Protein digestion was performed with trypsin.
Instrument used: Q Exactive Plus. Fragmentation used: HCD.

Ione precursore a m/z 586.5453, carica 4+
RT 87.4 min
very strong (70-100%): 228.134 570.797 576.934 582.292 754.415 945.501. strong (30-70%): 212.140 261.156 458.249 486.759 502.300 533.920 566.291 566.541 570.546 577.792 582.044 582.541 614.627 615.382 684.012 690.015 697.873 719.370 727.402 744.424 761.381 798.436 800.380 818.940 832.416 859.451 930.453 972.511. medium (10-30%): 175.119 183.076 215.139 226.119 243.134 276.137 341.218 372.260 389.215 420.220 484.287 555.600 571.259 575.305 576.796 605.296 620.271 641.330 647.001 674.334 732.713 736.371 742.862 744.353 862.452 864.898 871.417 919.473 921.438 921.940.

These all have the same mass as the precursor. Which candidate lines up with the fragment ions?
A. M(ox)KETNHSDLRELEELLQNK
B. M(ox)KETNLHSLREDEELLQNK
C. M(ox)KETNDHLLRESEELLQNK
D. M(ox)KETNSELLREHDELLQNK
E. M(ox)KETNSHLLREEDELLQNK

D = M(ox)KETNSELLREHDELLQNK.

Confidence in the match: almost certain
Fragment matches: {"b2-CH4SO": 212.14, "int. EL-CO": 215.14, "int. EL": 243.13, "y2": 261.16, "b2": 276.14, "y3": 389.22, "y4-H2O": 484.29, "y4": 502.30, "b13³⁺": 533.92, "p-CH4SO⁴⁺": 570.55, "p-CH4SO⁴⁺ M+1": 570.80, "y14³⁺": 575.31, "b14³⁺": 576.93, "p-H2O⁴⁺": 582.04, "p-NH3⁴⁺": 582.29, "p-NH3⁴⁺ M+1": 582.54, "b15³⁺": 614.63, "y5": 615.38, "b5": 620.27, "y10²⁺": 641.33, "y16³⁺": 647.00, "b11²⁺": 674.33, "y17³⁺": 690.02, "y11²⁺": 697.87, "y6-NH3": 727.40, "y18³⁺": 732.71, "b12²⁺": 742.86, "y6": 744.42, "y12²⁺": 754.42, "b13²⁺": 800.38, "y13²⁺": 818.94, "y7": 859.45, "y14²⁺": 862.45, "b14²⁺": 864.90, "y15²⁺": 919.47, "b15²⁺": 921.44, "b15²⁺ M+1": 921.94}
Looks chimeric with: VQLASAVEAER (2+, m/z 586.82): y1 175.12, b2 228.13, b3 341.22, y7 761.38, b8 798.44, y8 832.42, y9 945.50